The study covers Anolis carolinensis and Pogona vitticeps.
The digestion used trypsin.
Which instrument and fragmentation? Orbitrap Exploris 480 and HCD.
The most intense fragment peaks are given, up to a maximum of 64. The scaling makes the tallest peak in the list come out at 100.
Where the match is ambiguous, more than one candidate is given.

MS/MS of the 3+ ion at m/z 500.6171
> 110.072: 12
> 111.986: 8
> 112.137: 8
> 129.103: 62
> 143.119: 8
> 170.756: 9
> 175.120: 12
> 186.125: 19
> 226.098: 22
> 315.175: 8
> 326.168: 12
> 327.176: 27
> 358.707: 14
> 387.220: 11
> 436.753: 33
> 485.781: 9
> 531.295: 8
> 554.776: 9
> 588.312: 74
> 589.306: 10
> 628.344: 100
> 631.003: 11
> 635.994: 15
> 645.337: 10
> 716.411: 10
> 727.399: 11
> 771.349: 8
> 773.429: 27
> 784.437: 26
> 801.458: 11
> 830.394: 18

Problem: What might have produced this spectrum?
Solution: TRLAADVGKGLNER (99%)

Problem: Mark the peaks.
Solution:
175.12 y1
531.30 y4
588.31 y5
716.41 y6
358.71 y6++
773.43 y7
387.22 y7++
436.75 y8++
186.13 b3++
628.34 b6
784.44 b8